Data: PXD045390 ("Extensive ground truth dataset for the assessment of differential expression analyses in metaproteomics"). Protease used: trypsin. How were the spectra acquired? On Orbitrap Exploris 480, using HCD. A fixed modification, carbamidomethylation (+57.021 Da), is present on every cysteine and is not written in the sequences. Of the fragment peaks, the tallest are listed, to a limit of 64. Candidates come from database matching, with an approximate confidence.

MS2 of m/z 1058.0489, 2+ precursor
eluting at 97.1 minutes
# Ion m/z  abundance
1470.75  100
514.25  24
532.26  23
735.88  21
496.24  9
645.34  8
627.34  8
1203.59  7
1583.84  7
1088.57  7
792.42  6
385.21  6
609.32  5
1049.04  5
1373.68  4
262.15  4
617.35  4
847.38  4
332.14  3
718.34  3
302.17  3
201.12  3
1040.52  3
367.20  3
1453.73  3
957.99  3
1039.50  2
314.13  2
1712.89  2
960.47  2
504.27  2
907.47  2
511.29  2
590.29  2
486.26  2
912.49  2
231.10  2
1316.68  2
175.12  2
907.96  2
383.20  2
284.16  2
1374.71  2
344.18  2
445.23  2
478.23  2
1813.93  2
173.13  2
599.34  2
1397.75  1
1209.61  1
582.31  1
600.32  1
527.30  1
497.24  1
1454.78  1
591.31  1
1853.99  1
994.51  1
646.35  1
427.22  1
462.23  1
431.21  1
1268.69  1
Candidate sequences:
1) SLTTEIPGIDKLEQQAESR [99%]
Modifications: none
Chemical formula: C89H151N25O34
Monoisotopic mass: 2114.0855 Da
Precursor mass error: -1.1 ppm
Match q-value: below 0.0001
Interpreted peaks: a2 at 173.13, y1 at 175.12, b2 at 201.12, internal-TE at 231.10, y2 at 262.15, b3-H2O at 284.16, b3 at 302.17, internal-TTE-H2O at 314.13, internal-TTE at 332.14, internal-TEI at 344.18, internal-PGID at 383.20, b4-H2O at 385.21, y4 at 462.23, internal-DKLE at 486.26, a5 at 504.27, internal-PGIDK at 511.29, b5-H2O at 514.25, b5 at 532.26, y5 at 590.29, a6 at 617.35, b6-H2O at 627.34, b6 at 645.34, y6 at 718.34, y13²⁺ at 735.88, y14²⁺ at 792.42, y7 at 847.38, y16²⁺ at 907.47, b9 at 912.49, y17²⁺ at 957.99, y8 at 960.47, precursor-H2O²⁺ at 1049.04, y9 at 1088.57, y10 at 1203.59, y11 at 1316.68, y12 at 1373.68, b13 at 1397.75, y13-NH3 at 1453.73, y13 at 1470.75, y14 at 1583.84, y15 at 1712.89, y16 at 1813.93